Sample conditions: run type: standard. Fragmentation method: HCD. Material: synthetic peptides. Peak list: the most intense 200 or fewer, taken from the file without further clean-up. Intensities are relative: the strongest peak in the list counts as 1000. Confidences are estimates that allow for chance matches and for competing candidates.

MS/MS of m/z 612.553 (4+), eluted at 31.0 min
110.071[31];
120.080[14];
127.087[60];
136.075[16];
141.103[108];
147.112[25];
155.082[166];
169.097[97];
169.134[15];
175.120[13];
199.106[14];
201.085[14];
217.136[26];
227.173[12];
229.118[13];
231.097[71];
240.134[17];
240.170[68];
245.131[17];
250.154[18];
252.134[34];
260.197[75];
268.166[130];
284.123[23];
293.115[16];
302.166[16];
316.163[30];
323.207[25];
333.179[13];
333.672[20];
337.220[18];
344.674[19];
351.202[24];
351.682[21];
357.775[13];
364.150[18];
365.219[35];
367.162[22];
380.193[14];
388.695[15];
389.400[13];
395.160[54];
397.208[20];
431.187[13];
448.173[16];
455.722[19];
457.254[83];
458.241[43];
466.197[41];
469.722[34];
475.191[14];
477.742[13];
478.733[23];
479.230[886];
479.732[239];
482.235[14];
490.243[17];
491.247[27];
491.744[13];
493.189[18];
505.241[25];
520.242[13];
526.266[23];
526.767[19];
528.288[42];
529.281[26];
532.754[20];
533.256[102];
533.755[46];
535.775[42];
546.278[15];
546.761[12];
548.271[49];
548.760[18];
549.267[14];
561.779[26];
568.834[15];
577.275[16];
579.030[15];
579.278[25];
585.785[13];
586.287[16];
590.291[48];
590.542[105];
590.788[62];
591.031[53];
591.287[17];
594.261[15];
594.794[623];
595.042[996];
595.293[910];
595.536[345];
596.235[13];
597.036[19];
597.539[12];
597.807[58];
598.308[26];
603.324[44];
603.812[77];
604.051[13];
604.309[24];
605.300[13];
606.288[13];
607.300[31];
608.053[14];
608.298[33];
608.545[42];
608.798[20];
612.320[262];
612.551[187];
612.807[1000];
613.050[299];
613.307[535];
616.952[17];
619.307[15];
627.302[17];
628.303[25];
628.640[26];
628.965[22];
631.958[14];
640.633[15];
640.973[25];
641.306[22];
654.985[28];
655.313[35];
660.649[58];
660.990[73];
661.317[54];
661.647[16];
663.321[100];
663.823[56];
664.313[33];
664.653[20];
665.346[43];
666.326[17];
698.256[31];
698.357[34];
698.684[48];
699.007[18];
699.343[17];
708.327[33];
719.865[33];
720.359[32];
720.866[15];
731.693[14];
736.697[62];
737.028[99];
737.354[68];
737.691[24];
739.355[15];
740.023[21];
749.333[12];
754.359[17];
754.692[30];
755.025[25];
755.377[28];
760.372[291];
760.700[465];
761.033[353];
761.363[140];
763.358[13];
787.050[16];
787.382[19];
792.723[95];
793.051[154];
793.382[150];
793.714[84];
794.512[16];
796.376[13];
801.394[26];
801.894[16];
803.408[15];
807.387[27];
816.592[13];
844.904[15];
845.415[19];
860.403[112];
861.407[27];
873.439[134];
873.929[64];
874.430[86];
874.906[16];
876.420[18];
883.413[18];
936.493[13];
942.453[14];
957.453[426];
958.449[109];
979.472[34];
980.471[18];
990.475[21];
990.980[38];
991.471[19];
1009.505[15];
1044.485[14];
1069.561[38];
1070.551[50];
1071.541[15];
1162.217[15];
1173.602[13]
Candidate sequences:
  APADLPHGSYLMVNTSQHAPGQR (0.99)
PTMs: none; Formula: C105H163N33O33S; Theoretical neutral mass: 2446.1812 Da; Matched intensity: 44%; Stretches of unproven order: T15-S16, G21-Q22
Peak labels: 110.071 [imm H]; 136.075 [imm Y]; 141.103 [a2]; 169.097 [b2]; 175.120 [y1]; 240.134 [b3]; 333.179 [y6++]; 351.682 [b7++]; 380.193 [b8++]; 388.695 [y7-NH3++]; 397.208 [y7++]; 457.254 [y4]; 482.235 [y9-H2O++]; 491.247 [y9++]; 491.744 [y9++ 13C]; 505.241 [b10++]; 528.288 [y5]; 548.271 [y10++]; 561.779 [b11++]; 594.794 [y22++++]; 595.042 [y22++++ 13C]; 595.293 [y22++++ 13C2]; 597.807 [y11++]; 598.308 [y11++ 13C]; 608.053 [precursor-H2O++++]; 608.298 [precursor-NH3++++]; 608.545 [precursor-NH3++++ 13C]; 608.798 [precursor-NH3++++ 13C2]; 612.551 [precursor++++]; 627.302 [b12++]; 628.303 [y17+++]; 628.640 [y17+++ 13C]; 640.633 [b18+++]; 640.973 [b18+++ 13C]; 641.306 [b18+++ 13C2]; 660.649 [y18+++]; 663.321 [y12++]; 663.823 [y12++ 13C]; 664.313 [b19+++]; 664.653 [b19+++ 13C]; 665.346 [y6]; 698.357 [y19+++]; 719.865 [y13++]; 736.697 [y20+++]; 737.028 [y20+++ 13C]; 760.372 [y21+++]; 760.700 [y21+++ 13C]; 761.033 [y21+++ 13C2]; 761.363 [y21+++ 13C3]; 792.723 [y22+++]; 793.051 [y22+++ 13C]; 793.382 [y22+++ 13C2]; 793.714 [y22+++ 13C3]; 801.394 [y14++]; 801.894 [y14++ 13C]; 844.904 [y15++]; 873.439 [y16++]; 883.413 [b17-NH3++]; 990.475 [y18++]; 990.980 [y18++ 13C]; 1044.485 [b20++]